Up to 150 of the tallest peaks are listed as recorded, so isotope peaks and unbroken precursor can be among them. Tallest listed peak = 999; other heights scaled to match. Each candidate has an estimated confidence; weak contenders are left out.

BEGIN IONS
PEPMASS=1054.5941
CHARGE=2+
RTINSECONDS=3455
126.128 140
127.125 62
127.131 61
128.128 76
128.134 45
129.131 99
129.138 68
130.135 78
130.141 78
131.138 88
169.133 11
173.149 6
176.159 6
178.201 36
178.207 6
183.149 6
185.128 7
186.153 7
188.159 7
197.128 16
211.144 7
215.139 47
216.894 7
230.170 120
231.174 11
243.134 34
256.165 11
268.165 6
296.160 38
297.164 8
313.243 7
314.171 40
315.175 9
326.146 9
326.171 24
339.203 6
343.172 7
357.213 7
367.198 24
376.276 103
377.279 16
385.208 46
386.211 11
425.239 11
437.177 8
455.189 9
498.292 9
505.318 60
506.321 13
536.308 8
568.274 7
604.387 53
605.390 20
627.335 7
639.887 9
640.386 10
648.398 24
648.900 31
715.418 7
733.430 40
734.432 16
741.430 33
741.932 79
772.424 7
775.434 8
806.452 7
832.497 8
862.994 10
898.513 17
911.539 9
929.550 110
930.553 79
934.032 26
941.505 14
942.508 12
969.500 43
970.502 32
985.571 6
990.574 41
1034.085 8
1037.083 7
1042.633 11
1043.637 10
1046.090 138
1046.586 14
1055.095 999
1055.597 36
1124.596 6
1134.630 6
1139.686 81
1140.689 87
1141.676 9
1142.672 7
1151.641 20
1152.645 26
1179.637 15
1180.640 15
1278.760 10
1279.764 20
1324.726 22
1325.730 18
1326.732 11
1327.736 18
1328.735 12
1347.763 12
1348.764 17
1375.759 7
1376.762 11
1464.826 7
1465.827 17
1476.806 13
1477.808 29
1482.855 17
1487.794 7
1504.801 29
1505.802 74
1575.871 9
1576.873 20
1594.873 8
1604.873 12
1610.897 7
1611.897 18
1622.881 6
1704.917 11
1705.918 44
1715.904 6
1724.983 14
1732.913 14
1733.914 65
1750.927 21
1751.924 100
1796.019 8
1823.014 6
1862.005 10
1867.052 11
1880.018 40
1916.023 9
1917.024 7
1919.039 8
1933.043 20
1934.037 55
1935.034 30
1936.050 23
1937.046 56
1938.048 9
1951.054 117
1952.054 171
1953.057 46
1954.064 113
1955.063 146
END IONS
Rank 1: EIAALEGERPLPVEVEK(tmt)
P(correct): 0.99
Modified residues: a TMT 6/10/11-plex tag on K17 | Formula: C91[13C]4H159N22[15N]O30 | Monoisotopic mass: 2107.1728 Da | Share of listed intensity explained: 47% | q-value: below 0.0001 | Protein: Hepatoma-derived growth factor (Hdgf, P51859) | Position in protein: 181-197 | Residues the ladder does not order: E1-I2, G7-E8
Fragment annotation: 126.128 reporter, 127.125 reporter, 127.131 reporter, 128.128 reporter, 128.134 reporter, 129.131 reporter, 129.138 reporter, 130.135 reporter, 130.141 reporter, 131.138 reporter, 215.139 a2, 230.170 tag ion, 231.174 tag ion M+1, 243.134 b2, 256.165 int(IAA), 296.160 b3-H2O, 297.164 b3-H2O M+1, 314.171 b3, 315.175 b3 M+1, 326.171 int(PVE), 343.172 int(GER), 357.213 a4, 367.198 b4-H2O, 376.276 y1, 377.279 y1 M+1, 385.208 b4, 386.211 b4 M+1, 425.239 int(PVEV), 498.292 b5, 505.318 y2, 506.321 y2 M+1, 536.308 int(PLPVE), 604.387 y3, 605.390 y3 M+1, 627.335 b6, 639.887 y9-NH3++, 640.386 y9-NH3++ M+1, 648.398 y9++, 648.900 y9++ M+1, 715.418 y4-H2O, 733.430 y4, 734.432 y4 M+1, 741.430 y11++, 832.497 y5, 911.539 y6-H2O, 929.550 y6, 930.553 y6 M+1, 941.505 a9, 942.508 a9 M+1, 969.500 b9, 970.502 b9 M+1, 1042.633 y7, 1043.637 y7 M+1, 1046.090 p-NH3++, 1046.586 p-NH3++ M+1, 1139.686 y8, 1140.689 y8 M+1, 1151.641 a11, 1152.645 a11 M+1, 1179.637 b11, 1180.640 b11 M+1, 1278.760 y9-NH3, 1347.763 a13, 1348.764 a13 M+1, 1375.759 b13, 1376.762 b13 M+1, 1464.826 y11-NH3, 1476.806 a14, 1504.801 b14, 1610.897 y12, 1704.917 a16, 1732.913 b16

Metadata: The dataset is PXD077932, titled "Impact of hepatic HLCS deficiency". Sample species: Mus musculus. Sample conditions: run type: fraction series; material: liver; genotype: Hlcs floxed; time: 24 h fasted; tmt mix: eGFP-injected control and iCre-injected Hlcs liver knockout; fraction: 24. Digested with trypsin. Instrument and fragmentation method: Orbitrap Fusion Lumos, HCD.